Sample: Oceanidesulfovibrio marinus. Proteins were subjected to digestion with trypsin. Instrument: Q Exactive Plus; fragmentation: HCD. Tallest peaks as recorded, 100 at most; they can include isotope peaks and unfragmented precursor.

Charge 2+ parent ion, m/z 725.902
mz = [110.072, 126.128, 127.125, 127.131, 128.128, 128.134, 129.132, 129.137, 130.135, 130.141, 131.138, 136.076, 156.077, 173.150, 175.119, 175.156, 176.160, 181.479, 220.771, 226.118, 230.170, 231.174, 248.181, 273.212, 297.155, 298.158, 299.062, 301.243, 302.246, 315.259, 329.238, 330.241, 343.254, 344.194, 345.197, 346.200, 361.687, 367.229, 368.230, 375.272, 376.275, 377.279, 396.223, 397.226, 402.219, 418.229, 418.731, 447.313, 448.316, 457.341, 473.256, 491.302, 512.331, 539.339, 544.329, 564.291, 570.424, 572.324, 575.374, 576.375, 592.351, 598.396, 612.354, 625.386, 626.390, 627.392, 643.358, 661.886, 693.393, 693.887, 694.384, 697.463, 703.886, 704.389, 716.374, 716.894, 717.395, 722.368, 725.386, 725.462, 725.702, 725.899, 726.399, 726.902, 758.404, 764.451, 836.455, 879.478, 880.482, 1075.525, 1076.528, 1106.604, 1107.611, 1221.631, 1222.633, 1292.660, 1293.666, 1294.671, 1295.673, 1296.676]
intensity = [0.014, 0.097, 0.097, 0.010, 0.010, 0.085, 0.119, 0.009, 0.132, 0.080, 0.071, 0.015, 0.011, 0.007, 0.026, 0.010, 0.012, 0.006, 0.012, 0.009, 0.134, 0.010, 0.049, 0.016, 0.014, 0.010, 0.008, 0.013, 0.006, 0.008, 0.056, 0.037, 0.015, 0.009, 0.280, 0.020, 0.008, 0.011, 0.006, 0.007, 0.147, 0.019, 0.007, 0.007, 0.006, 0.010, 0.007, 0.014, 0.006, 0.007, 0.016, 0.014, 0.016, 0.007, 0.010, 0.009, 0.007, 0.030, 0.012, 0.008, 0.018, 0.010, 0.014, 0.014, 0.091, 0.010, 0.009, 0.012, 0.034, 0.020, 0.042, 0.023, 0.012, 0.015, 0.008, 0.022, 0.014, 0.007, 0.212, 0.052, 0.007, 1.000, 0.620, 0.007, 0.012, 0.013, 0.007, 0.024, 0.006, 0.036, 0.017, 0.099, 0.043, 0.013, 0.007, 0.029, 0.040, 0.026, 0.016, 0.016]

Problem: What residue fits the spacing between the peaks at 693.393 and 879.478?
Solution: Peak-to-peak difference 186.085; matches tryptophan (W), residue mass 186.079.

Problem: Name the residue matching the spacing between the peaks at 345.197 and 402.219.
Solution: The match is glycine (G): gap 57.022, residue mass 57.021.

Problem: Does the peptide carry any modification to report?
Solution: Yes, it has a TMT 6/10/11-plex tag on the N-terminus, deamidation on N1 and a TMT 6/10/11-plex tag on K9.

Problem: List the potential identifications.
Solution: [TMT6plex]-N[Deamidated]GAVWTTDK[TMT6plex] (prob. 99%)

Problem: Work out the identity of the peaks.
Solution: 376.275 is y1; 491.302 is y2; 592.351 is y3; 693.393 is y4; 879.478 is y5; 1106.604 is y8; 345.197 is b1; 402.219 is b2; 473.256 is b3; 572.324 is b4; 758.404 is b5; 1075.525 is b8; 544.329 is a4; 716.894 is prec-18^2; 725.899 is prec^2; 230.170 is whole tag; 126.128 is tag reporter; 127.125 is tag reporter; 127.131 is tag reporter; 128.128 is tag reporter; 128.134 is tag reporter; 129.132 is tag reporter; 129.137 is tag reporter; 130.135 is tag reporter; 130.141 is tag reporter; 131.138 is tag reporter; 231.174 is whole tag 13C; 346.200 is b1 13C; 377.279 is y1 13C; 717.395 is prec-18^2 13C; 726.399 is prec^2 13C; 726.902 is prec^2 13C2; 880.482 is y5 13C; 1076.528 is b8 13C; 1107.611 is y8 13C

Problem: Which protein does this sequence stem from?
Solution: Alpha-D-glucose phosphate-specific phosphoglucomutase (E8L03_07770, A0ABX6NGV3), residues 402 to 410 (other genes whose proteins hold it: 1).

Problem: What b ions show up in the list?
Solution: b1, b2, b3, b4, b5 and b8.

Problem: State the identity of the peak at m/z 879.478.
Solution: Ion y5 is the peak at m/z 879.478: the last 5 residues (WTTDK), charge 1+.

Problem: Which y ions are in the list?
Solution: y1, y2, y3, y4, y5 and y8.